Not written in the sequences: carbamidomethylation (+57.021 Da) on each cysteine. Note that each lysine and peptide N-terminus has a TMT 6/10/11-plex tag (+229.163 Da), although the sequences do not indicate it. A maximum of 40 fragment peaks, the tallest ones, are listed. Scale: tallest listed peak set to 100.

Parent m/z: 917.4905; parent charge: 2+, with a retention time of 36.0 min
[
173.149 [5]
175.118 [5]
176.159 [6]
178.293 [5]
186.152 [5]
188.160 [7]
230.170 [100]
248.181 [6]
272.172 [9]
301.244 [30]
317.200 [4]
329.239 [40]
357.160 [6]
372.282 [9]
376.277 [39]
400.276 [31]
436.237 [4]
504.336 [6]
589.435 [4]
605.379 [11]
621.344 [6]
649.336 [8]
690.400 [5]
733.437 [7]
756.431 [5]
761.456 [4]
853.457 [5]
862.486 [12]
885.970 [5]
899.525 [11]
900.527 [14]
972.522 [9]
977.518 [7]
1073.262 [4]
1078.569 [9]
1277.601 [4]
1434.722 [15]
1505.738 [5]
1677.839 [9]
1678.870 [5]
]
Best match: VAPMQTDEQTQK (almost certain, 99%)
Chemical formula: C72[13C]8H134N18[15N]2O26S | Precursor mass error: -2.4 ppm | Intensity explained: 69% | Bonds covered: 9 of 11 | Order not shown by the fragments: P3-Q5
Peak labels: tag ion = 230.170 | a1 = 301.244 | b1 = 329.239 | int PMQ = 357.160 | a2 = 372.282 | y1 = 376.277 | b2 = 400.276 | y2 = 504.336 | y3 = 605.379 | y4 = 733.437 | b5 = 756.431 | y5 = 862.486 | y6 = 977.518 | y7 = 1078.569 | y10 = 1434.722 | y11 = 1505.738

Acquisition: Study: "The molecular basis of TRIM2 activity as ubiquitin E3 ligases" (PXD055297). The study covers Homo sapiens and Mus musculus. Experimental condition: method: TMT isobaric labelling, high pH reversed-phase fractionation, nanoLC-MS/MS DDA; fraction: fraction 10. Peptides were generated by digestion with trypsin. Precursors were fragmented using HCD.